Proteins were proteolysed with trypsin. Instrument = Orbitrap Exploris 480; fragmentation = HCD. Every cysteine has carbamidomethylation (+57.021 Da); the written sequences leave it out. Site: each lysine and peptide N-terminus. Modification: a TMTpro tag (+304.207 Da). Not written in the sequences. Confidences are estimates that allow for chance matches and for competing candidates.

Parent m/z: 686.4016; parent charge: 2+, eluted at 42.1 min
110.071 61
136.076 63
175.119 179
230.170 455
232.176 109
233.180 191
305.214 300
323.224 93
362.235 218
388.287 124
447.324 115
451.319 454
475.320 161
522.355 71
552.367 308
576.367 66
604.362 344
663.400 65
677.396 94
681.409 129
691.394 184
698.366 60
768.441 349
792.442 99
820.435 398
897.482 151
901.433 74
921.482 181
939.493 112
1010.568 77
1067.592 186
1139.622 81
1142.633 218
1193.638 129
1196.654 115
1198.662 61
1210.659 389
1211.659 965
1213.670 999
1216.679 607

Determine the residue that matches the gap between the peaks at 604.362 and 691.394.
The spacing of 87.032 matches serine (S), whose residue mass is 87.032.

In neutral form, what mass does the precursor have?
That works out to 1370.789 Da: (m/z − 1.00728) × 2.

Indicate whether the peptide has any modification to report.
Yes, the peptide is modified: deamidation on Q5.

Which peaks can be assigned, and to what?
305.214 intact tag, 362.235 b1, 447.324 a2, 451.319 y1, 475.320 b2, 552.367 y2, 576.367 a3, 604.362 b3, 663.400 y3-H2O, 677.396 precursor-H2O^2+, 681.409 y3, 691.394 b4, 768.441 y4, 792.442 a5, 820.435 b5, 897.482 y5, 921.482 b6, 1010.568 y6

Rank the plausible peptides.
1) GLESQ[Deamidated]TK | confident

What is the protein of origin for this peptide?
Complement C4-A (C4A, P0C0L4), residues 298 to 304 (shared; other genes: 1).

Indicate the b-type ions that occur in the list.
b1, b2, b3, b4, b5 and b6.